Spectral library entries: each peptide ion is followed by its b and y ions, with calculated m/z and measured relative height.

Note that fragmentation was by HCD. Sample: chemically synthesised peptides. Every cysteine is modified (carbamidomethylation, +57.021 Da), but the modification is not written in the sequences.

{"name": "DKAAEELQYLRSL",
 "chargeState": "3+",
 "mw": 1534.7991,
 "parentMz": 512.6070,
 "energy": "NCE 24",
 "moz": [651.3824, 644.2886, 488.3191, 779.4410, 757.3727, 375.2350, 326.1949, 885.4312, 379.1900, 390.2242, 443.2193, 515.2460, 322.6479, 446.7662, 659.3435, 386.2034, 219.1339, 524.7509, 702.8595, 244.1292, 132.1019, 1048.4945, 315.1663, 244.6632, 892.5251, 575.8088, 581.2930],
 "height": [999, 701, 430, 366, 292, 179, 174, 171, 145, 142, 139, 99, 74, 73, 69, 66, 51, 47, 44, 43, 25, 20, 14, 11, 11, 7, 6],
 "label": ["y5", "b6", "y4", "y6", "b7", "y3", "y5^2+", "b8", "b7^2+", "y6^2+", "b8^2+", "b5", "b6^2+", "y7^2+", "b11^2+", "b4", "y2", "b9^2+", "b12^2+", "b2", "y1", "b9", "b3", "y4^2+", "y7", "y9^2+", "b10^2+"]}

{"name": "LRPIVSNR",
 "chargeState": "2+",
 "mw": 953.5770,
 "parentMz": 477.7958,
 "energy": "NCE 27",
 "moz": [685.3992, 270.1924, 343.2032, 175.1190, 780.4727, 579.3977, 421.2538, 475.2623, 480.3293, 666.4297, 376.1939, 588.3464],
 "height": [999, 376, 160, 133, 101, 63, 55, 53, 32, 31, 21, 11],
 "label": ["y6", "b2", "y6^2+", "y1", "b7", "b5", "y7^2+", "y4", "b4", "b6", "y3", "y5"]}

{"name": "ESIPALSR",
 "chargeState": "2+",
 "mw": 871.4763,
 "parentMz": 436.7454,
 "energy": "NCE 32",
 "moz": [543.3250, 272.1661, 446.2722, 375.2350, 217.0819, 175.1190, 262.1510, 656.4090, 743.4410, 328.7081, 330.1660],
 "height": [999, 416, 197, 110, 92, 48, 44, 36, 15, 5, 3],
 "label": ["y5", "y5^2+", "y4", "y3", "b2", "y1", "y2", "y6", "y7", "y6^2+", "b3"]}

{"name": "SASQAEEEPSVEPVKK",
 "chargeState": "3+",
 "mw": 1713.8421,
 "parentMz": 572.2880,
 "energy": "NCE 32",
 "moz": [883.5247, 442.2660, 159.0764, 471.3289, 671.3484, 778.8937, 786.4720, 600.3715, 699.4399, 275.2078, 1012.5673, 147.1128, 635.8299, 246.1084, 1141.6100, 1341.6897, 571.3086, 445.2041, 1270.6525, 703.2893, 374.1670, 832.3319, 574.2467, 735.3777, 236.1681, 506.7873, 374.2762, 350.2236, 393.7396, 1016.4167, 1115.4851],
 "height": [999, 816, 649, 621, 393, 306, 262, 210, 170, 147, 119, 111, 110, 105, 99, 95, 75, 74, 69, 49, 46, 43, 41, 37, 26, 24, 19, 16, 15, 5, 4],
 "label": ["y8", "y8^2+", "b2", "y4", "y12^2+", "y14^2+", "y7", "y5", "y6", "y2", "y9", "y1", "y11^2+", "b3", "y10", "y12", "y10^2+", "b5", "y11", "b7", "b4", "b8", "b6", "y13^2+", "y4^2+", "y9^2+", "y3", "y6^2+", "y7^2+", "b10", "b11"]}

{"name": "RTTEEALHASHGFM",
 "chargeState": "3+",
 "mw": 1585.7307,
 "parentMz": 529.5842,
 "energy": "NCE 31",
 "moz": [645.8129, 801.4101, 688.3260, 617.2889, 617.3022, 150.0583, 393.6712, 719.3471, 649.2762, 297.1267, 469.7382, 786.3351, 548.7727, 505.2567, 488.2463, 578.2391, 491.2071, 450.2133, 1009.5061, 1096.5382, 354.1482, 401.2087, 938.4690, 485.7318, 344.6667, 359.2037, 665.2982, 309.1481, 899.4193],
 "height": [999, 328, 320, 313, 313, 282, 206, 199, 192, 181, 169, 168, 140, 98, 82, 65, 53, 49, 48, 34, 34, 32, 32, 28, 20, 20, 20, 18, 17],
 "label": ["b12^2+", "b7", "b6", "b5", "b11^2+", "y1", "y7^2+", "b13^2+", "y6", "y2", "b8^2+", "y7", "b10^2+", "b9^2+", "b4", "y5", "y4", "y8^2+", "b9", "b10", "y3", "b7^2+", "b8", "y9^2+", "b6^2+", "b3", "y12^2+", "b5^2+", "y8"]}

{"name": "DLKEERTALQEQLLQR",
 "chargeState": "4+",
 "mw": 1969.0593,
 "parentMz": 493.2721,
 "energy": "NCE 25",
 "moz": [416.2616, 528.7878, 592.8171, 657.3384, 721.3677, 303.1775, 472.2458, 438.5614, 175.1190, 208.6344, 777.9097, 581.3234, 395.5472, 481.2476, 786.4468, 229.1183, 265.1765, 518.9423, 393.7271, 486.2558, 329.2057, 308.1529, 315.1663, 357.2133, 943.4843, 1056.5684],
 "height": [999, 640, 602, 472, 471, 396, 171, 140, 102, 88, 85, 84, 81, 69, 62, 60, 59, 21, 21, 19, 17, 14, 11, 11, 9, 9],
 "label": ["y3", "b9^2+", "b10^2+", "b11^2+", "b12^2+", "y2", "b8^2+", "b11^3+", "y1", "y3^2+", "b13^2+", "y14^3+", "b10^3+", "b12^3+", "y6", "b2", "y4^2+", "b13^3+", "y6^2+", "b4", "y5^2+", "b5^2+", "b8^3+", "b3", "b8", "b9"]}

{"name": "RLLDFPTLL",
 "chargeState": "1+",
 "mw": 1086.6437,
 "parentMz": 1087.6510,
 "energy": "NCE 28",
 "moz": [498.3035, 645.3719, 956.5564, 843.4723, 443.2864, 383.2765],
 "height": [999, 125, 91, 56, 36, 34],
 "label": ["b4", "b5", "b8", "b7", "y4", "b3"]}

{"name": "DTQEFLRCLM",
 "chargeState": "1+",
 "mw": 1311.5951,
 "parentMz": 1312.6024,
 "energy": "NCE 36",
 "moz": [1197.5754, 474.1831, 839.4266, 621.2515, 890.4366, 345.1405, 579.2742, 734.3356, 692.3582, 423.1730, 1050.4673, 1163.5514, 968.4692, 1096.5278, 217.0819, 263.1424, 150.0583],
 "height": [999, 700, 404, 310, 270, 150, 130, 127, 103, 94, 80, 74, 52, 42, 39, 9, 6],
 "label": ["y9", "b4", "y6", "b5", "b7", "b3", "y4", "b6", "y5", "y3", "b8", "b9", "y7", "y8", "b2", "y2", "y1"]}

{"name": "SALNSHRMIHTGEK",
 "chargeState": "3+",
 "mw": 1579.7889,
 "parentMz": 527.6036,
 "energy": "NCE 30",
 "moz": [711.8672, 655.3251, 598.3036, 159.0764, 747.3857, 717.8489, 434.2245, 554.7877, 571.2834, 147.1128, 333.1768, 574.2931, 272.1605, 624.8170, 449.2216, 653.3277, 383.7014, 505.7636, 1010.5200, 684.3675, 815.4080, 276.1554, 386.2034, 473.2354, 286.1454, 766.3954, 897.4360, 610.2944],
 "height": [999, 735, 248, 245, 151, 119, 101, 86, 81, 64, 48, 46, 46, 30, 26, 24, 23, 21, 20, 20, 18, 12, 12, 9, 9, 6, 6, 5],
 "label": ["y12^2+", "y11^2+", "y10^2+", "b2", "y13^2+", "b13^2+", "y4", "y9^2+", "y5", "y1", "y3", "b10^2+", "b3", "b11^2+", "b8^2+", "b12^2+", "b7^2+", "b9^2+", "b9", "y6", "y7", "y2", "b4", "b5", "y5^2+", "b7", "b8", "b6"]}

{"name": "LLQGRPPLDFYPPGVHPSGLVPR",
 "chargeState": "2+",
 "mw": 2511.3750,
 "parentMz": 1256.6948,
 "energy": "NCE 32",
 "moz": [990.5731, 1522.8165, 568.3566, 1212.6848, 1121.1125, 973.0201, 272.1717, 1300.7048, 725.4304, 1945.0331, 175.1190, 1071.5784, 1551.8318, 1787.9591, 894.4832, 1650.9003, 1169.6389],
 "height": [999, 595, 318, 234, 117, 113, 97, 91, 91, 78, 69, 66, 64, 59, 42, 42, 32],
 "label": ["b9", "y14", "b5", "y12", "b21^2+", "y18^2+", "y2", "b11", "y7", "y18", "y1", "b20^2+", "b14", "b16", "b16^2+", "b15", "b22^2+"]}